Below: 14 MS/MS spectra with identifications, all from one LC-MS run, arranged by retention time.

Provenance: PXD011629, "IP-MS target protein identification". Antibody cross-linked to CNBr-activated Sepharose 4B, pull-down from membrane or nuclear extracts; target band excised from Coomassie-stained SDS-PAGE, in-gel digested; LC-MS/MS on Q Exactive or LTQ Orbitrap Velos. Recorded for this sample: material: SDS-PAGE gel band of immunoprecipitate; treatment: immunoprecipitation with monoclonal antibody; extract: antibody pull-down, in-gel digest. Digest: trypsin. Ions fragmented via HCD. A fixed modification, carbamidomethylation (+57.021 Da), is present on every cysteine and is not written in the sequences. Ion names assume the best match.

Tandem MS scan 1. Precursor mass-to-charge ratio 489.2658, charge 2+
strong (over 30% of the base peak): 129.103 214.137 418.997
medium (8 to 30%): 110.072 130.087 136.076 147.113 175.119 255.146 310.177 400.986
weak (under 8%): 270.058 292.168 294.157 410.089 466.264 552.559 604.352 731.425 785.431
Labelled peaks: y1-18 at 129.103, Imm-H at 110.072, y1 at 147.113, Imm-Y at 136.076, y2 at 310.177, y1-17 at 130.087, b6-64 at 604.352, y7-64 at 785.431, y4 at 466.264, int. VHG at 294.157, y2-18 at 292.168
Best candidate: KM[Oxidation]VHGVYK - 90%
Modifications: oxidation on M2 | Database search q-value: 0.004 | Protein: NADH dehydrogenase [ubiquinone] 1 beta subcomplex subunit 6 (NDUFB6, O95139)

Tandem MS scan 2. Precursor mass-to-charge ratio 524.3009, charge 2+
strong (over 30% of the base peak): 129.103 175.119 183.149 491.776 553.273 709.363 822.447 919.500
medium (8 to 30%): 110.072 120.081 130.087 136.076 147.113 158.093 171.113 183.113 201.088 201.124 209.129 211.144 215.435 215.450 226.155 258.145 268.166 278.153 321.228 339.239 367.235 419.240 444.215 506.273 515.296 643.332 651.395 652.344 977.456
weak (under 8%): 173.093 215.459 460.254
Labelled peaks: y9 at 919.500, y7 at 709.363, y8 at 822.447, y1 at 175.119, y5 at 553.273, int. PL-28 at 183.149, int. PL at 211.144, b3-18 at 321.228, b2 at 226.155, y6 at 652.344, Imm-Y at 136.076, p-18^2 at 515.296, b3 at 339.239, b6-17^2 at 268.166, int. LG at 171.113, b2-17 at 209.129, int. PLGV at 367.235, y1-17 at 158.093, y9^2 at 460.254
Best candidate: KPLGVGYSAR - 99%
Modifications: none | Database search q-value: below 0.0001

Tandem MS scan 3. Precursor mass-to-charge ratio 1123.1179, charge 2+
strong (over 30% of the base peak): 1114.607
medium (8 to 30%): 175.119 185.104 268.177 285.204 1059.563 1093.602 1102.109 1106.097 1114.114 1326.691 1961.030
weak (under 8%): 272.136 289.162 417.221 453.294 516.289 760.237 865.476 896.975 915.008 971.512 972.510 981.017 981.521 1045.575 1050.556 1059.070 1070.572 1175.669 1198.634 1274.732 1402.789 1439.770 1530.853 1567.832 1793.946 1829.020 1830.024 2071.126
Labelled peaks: p-17^2 at 1114.607, y1 at 175.119, b2 at 285.204, b2-17 at 268.177, y17 at 1961.030, p-18^2 at 1114.114, y11 at 1326.691, b4 at 453.294, y15^2 at 896.975, b18 at 2071.126, y2-17 at 272.136, b15^2 at 865.476, y10 at 1198.634, b12 at 1402.789, b16 isotope at 1830.024, y13 at 1567.832, y12 at 1439.770, b13 at 1530.853, y17-17^2 at 972.510, y9 at 1070.572, y3 at 417.221, b16^2 at 915.008, y8 at 971.512, y2 at 289.162, y17^2 at 981.017, b10 at 1175.669, b11 at 1274.732, y4 at 516.289, y18-17^2 at 1050.556, b16 at 1829.020, y18^2 at 1059.070
Best candidate: KRPAPQQIQQVQQQAVQNR - 99%
Modifications: none | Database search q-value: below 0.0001 | Protein: SWI/SNF-related matrix-associated actin-dependent regulator of chromatin subfamily D member 1 (SMARCD1, Q96GM5)

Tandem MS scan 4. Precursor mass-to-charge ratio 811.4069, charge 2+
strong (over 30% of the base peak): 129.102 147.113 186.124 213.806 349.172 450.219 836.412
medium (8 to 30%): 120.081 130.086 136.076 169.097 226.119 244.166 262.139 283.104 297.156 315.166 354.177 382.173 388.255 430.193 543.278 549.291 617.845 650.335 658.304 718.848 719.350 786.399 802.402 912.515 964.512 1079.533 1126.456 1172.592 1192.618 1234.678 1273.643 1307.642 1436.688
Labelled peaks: y1-18 at 129.102, y1 at 147.113, y4 at 450.219, b2 at 186.124, y3 at 349.172, y7 at 836.412, b4 at 430.193, y1-17 at 130.086, y8 at 964.512, y6 at 650.335, y9 at 1079.533, b3 at 315.166, y2 at 262.139, y11 at 1307.642, b6 at 658.304, y5 at 549.291, b10 at 1172.592, y12^2 isotope at 719.350, y12 at 1436.688, p-18^2 at 802.402, y12^2 at 718.848, y10 at 1192.618, b3-18 at 297.156, b5 at 543.278, b11 at 1273.643, b2-17 at 169.097, b7 at 786.399
Best candidate: GKEDLDKWTVTSDK - 99%
Modifications: none | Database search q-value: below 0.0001 | Protein: Complex I intermediate-associated protein 30, mitochondrial (NDUFAF1, Q9Y375)

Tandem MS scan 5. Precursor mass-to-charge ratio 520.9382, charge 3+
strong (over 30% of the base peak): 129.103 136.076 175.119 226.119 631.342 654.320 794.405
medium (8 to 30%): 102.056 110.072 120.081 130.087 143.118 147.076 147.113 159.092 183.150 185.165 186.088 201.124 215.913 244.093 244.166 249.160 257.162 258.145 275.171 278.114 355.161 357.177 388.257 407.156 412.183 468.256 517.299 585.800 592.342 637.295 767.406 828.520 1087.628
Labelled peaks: Imm-Y at 136.076, y1-18 at 129.103, y6 at 794.405, y5 at 631.342, b6 at 654.320, b2-17 at 226.119, y1 at 147.113, y2-17 at 258.145, int. PQE at 355.161, b7 at 767.406, int. YNE at 407.156, y2 at 275.171, y1-17 at 130.087, y4 at 517.299, int. YN at 278.114, b6-17 at 637.295, Imm-E at 102.056, y3 at 388.257, int. NE at 244.093, b4 at 468.256, int. NEL at 357.177, y2-18 at 257.162, int. PQEG at 412.183
Best candidate: KNPQEGLYNELQK - 99%
Modifications: none | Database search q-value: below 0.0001 | Protein: T-cell surface glycoprotein CD3 zeta chain (CD247, P20963)

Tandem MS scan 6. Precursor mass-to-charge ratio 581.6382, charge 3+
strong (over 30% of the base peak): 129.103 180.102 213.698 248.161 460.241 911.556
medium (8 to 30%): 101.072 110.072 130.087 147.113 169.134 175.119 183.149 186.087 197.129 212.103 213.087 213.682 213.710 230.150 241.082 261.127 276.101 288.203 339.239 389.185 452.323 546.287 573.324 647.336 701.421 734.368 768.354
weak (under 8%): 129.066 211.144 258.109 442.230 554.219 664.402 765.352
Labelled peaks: y2 at 248.161, y4 at 460.241, y1-18 at 129.103, y8 at 911.556, y1 at 147.113, y6 at 701.421, y5 at 573.324, b2-64 at 197.129, int. PLK at 339.239, b2 at 261.127, y2-18 at 230.150, y1-17 at 130.087, int. PLKL at 452.323, Imm-Q at 101.072, b7-64 at 768.354, b3 at 389.185, int. PLKLPD at 664.402, y4-18 at 442.230
Best candidate: IM[Oxidation]QEEGQPLKLPDTK - 99%
Modifications: oxidation on M2 | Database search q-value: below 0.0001 | Protein: PAT complex subunit CCDC47 (CCDC47, Q96A33)

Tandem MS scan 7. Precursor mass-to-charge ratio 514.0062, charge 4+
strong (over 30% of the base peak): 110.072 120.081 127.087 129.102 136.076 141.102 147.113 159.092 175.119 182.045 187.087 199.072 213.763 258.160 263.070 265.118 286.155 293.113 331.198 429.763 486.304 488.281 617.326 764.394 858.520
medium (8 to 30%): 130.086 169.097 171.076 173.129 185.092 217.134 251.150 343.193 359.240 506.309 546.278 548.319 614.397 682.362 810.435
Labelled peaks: Imm-Y at 136.076, y1-18 at 129.102, Imm-H at 110.072, y3 at 331.198, Imm-W at 159.092, b2 at 286.155, a2 at 258.160, y1 at 147.113, y7 at 810.435, y10^2 at 546.278, y1-17 at 130.086
Best candidate: VWYESPSLGSHSTYKPSK - 90%
Modifications: none | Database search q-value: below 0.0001 | Protein: Putative ribosome-binding factor A, mitochondrial (RBFA, Q8N0V3)

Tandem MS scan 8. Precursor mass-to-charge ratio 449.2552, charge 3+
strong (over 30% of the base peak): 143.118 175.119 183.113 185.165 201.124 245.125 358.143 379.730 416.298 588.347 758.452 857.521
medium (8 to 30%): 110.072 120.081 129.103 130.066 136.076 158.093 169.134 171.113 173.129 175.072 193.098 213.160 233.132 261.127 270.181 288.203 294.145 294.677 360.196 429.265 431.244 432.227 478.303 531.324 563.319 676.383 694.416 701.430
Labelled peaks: y5 at 588.347, y7 at 758.452, b3-18 at 358.143, y1 at 175.119, a2 at 201.124, y3 at 416.298, int. GI-28 at 143.118, y7^2 at 379.730, y8 at 857.521, int. LV-28 at 185.165, int. M[Oxidation]L-28 at 233.132, y2 at 288.203, y8^2 at 429.265, y5^2 at 294.677, int. M[Oxidation]L at 261.127, b7-64 at 694.416, int. VM[Oxidation]L at 360.196, y4 at 531.324, y6 at 701.430, int. LV at 213.160, y1-17 at 158.093, int. LVG at 270.181, int. GI at 171.113
Best candidate: EVM[Oxidation]LVGIGDKIR - 99%
Modifications: oxidation on M3 | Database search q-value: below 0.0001 | Protein: ATP synthase F(1) complex subunit gamma, mitochondrial (ATP5F1C, P36542)

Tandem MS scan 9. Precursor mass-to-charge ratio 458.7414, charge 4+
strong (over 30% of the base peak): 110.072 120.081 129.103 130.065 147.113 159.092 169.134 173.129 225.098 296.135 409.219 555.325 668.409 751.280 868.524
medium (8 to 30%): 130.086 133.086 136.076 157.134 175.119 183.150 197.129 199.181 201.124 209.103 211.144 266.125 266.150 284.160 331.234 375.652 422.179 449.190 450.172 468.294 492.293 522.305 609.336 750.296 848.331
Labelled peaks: b6-17 at 751.280, int. SL-28 at 173.129, y5 at 555.325, y6 at 668.409, int. PV-28 at 169.134, b2-18 at 225.098, Imm-H at 110.072, int. SHA at 296.135, Imm-W at 159.092, int. ISHA at 409.219, y1 at 147.113, y8 at 868.524, y1-18 at 129.103, int. SL at 201.124, b7-17 at 848.331, y3 at 331.234, b4-17 at 450.172, b6-18^2 at 375.652, b6-18 at 750.296, y1-17 at 130.086, y4 at 468.294, int. HA at 209.103, int. PVS-18 at 266.150, int. PV at 197.129, b4-18 at 449.190, int. PVS at 284.160
Best candidate: QNSHWDPVSLISHALK - 90%
Modifications: none | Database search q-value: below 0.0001 | Protein: Mitochondrial fission regulator 2 (MTFR2, Q6P444)

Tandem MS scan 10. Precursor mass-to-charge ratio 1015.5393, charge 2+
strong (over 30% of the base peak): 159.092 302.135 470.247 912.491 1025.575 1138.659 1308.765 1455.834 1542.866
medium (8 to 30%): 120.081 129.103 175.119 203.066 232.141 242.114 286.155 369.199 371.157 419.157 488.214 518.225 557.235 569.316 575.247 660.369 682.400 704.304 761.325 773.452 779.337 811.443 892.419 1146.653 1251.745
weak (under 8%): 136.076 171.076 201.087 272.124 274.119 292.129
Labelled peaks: y10 at 1138.659, y12 at 1308.765, y9 at 1025.575, y8 at 912.491, Imm-W at 159.092, y14 at 1542.866, y13 at 1455.834, b3 at 302.135, y4 at 470.247, y11 at 1251.745, b5 at 575.247, b4 at 488.214, y6 at 682.400, y7 at 811.443, y5 at 569.316, y1 at 175.119, b7 at 779.337, y3 at 369.199, y2 at 232.141, Imm-F at 120.081, b5-18 at 557.235, b8 at 892.419, b6-18 at 704.304, b7-18 at 761.325, int. VW at 286.155, b2 at 203.066, int. WS at 274.119, int. SFG at 292.129
Best candidate: SDVWSFGILLTEIVTHGR - 99%
Modifications: none | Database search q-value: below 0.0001 | Protein: Tyrosine-protein kinase Lck (LCK, P06239)

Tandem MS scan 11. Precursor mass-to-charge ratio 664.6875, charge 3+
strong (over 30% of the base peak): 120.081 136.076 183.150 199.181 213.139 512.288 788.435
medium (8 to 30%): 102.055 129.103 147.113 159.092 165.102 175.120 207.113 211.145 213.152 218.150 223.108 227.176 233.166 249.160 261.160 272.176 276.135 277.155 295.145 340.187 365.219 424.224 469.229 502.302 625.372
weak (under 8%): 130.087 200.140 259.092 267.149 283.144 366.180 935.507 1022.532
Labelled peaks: Imm-F at 120.081, Imm-Y at 136.076, a2 at 199.181, y4 at 512.288, y6 at 788.435, int. PI-28 at 183.150, y5 at 625.372, int. FQ at 276.135, b2 at 227.176, y3 at 365.219, y2 at 218.150, y1-18 at 129.103, y1 at 147.113, int. PIE at 340.187, int. PI at 211.145, int. PIEE at 469.229, b4 at 502.302, int. IF at 261.160, int. YI-28 at 249.160, int. FYI at 424.224, Imm-E at 102.055, int. YI at 277.155, int. FF at 295.145, int. IF-28 at 233.166, y2-18 at 200.140, y7 at 935.507, y1-17 at 130.087, int. FFA at 366.180, int. EE at 259.092, int. FF-28 at 267.149, y8 at 1022.532
Best candidate: LIFQPIEESFYIFFAK - 99%
Modifications: none | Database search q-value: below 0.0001 | Protein: Man(5)GlcNAc(2)-PP-dolichol translocation protein RFT1 (RFT1, Q96AA3)

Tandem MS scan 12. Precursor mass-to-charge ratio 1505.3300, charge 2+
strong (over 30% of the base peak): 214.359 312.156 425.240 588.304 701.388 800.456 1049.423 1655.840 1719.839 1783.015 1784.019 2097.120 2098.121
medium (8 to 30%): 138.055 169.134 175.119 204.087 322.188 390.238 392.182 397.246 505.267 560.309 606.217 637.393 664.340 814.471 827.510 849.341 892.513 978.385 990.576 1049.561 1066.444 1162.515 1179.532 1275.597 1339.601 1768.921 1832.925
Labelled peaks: y19 isotope at 2098.121, y16 isotope at 1784.019, y19 at 2097.120, y16 at 1783.015, b7 at 800.456, y1 at 175.119, y7 at 827.510, y8 at 990.576, b6 at 637.393
Best candidate: IVPVDIYIPGCPPTAEALLYGILQLQR - 90%
Modifications: only the fixed ones | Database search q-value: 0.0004 | Protein: NADH dehydrogenase [ubiquinone] iron-sulfur protein 7, mitochondrial (NDUFS7, O75251)

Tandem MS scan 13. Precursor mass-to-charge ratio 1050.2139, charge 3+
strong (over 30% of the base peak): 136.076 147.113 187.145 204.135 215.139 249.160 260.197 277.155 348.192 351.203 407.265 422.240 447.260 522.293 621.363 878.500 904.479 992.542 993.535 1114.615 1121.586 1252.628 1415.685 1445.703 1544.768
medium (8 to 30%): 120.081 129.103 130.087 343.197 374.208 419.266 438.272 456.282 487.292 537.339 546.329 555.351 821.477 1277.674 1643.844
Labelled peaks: y4 at 522.293, Imm-Y at 136.076, b3 at 348.192, b2 at 277.155, b4 at 447.260, b8 at 904.479, y3^2 at 204.135, y10 at 1121.586, y3 at 407.265, a2 at 249.160, y8 at 878.500, y1 at 147.113, y11 at 1252.628, b10 at 1114.615, y2 at 260.197, y5 at 621.363, y12 at 1415.685, int. IT-28 at 187.145, y9 at 992.542, int. IT at 215.139, a4 at 419.266, b5 at 546.329, y1-17 at 130.087, b11 at 1277.674, int. PIYI at 487.292, Imm-F at 120.081, y1-18 at 129.103, y7 at 821.477, int. PIY at 374.208
Best candidate: LYAVVTQEPIYIITEYMENGSLVDFLK - 99%
Modifications: none | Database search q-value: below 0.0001 | Protein: Tyrosine-protein kinase Lck (LCK, P06239)

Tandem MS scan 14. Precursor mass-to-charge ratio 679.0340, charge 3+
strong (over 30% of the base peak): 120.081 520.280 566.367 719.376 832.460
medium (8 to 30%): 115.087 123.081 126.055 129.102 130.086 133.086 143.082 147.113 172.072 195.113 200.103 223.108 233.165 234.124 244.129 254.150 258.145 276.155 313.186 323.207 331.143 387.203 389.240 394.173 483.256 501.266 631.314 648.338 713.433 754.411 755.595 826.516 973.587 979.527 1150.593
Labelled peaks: y6 at 719.376, Imm-F at 120.081, y7 at 832.460, y4 at 520.280, y2-18 at 258.145, int. AQM at 331.143, y1-18 at 129.102, y10 at 1150.593, y2 at 276.155, y3 at 389.240, y5 at 648.338, y1 at 147.113, b9-18 at 754.411, b2 at 143.082, a2 at 115.087, int. AQ at 200.103, y8 at 979.527, b6-18 at 483.256, b6 at 501.266, int. LAQ at 313.186, int. GN at 172.072, y5-17 at 631.314, b3 at 244.129, y1-17 at 130.086
Best candidate: AATSGILSALGNFLAQMIEK - 99%
Modifications: none | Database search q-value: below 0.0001 | Protein: Peroxisomal membrane protein 2 (PXMP2, Q9NR77)